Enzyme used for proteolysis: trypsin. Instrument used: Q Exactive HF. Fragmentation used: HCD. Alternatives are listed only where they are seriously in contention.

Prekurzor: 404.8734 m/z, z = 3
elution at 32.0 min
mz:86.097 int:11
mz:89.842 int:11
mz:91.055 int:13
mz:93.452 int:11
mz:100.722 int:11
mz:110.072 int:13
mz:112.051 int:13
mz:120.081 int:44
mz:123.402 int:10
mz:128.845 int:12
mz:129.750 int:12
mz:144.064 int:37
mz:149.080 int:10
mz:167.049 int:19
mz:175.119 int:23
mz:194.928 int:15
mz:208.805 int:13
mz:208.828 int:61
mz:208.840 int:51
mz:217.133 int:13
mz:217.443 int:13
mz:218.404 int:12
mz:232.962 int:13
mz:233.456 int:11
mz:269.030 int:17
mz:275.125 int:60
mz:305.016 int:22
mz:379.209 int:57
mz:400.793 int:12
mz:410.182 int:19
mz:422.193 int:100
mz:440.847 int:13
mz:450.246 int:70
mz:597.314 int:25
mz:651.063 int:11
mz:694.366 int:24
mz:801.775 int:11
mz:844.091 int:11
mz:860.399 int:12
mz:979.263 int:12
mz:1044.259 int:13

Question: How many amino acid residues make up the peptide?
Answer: 10 residues in total.

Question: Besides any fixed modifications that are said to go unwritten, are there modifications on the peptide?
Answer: None to report.

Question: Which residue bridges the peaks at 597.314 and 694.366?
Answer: Measured gap 97.052 versus residue mass 97.053: a match to proline (P).

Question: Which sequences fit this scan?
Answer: HHFPPFAGFR (prob. 0.99)

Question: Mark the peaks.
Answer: 110.072 H immonium, 120.081 F immonium, 175.119 y1, 275.125 b2, 379.209 y3, 422.193 b3, 450.246 y4, 597.314 y5, 694.366 y6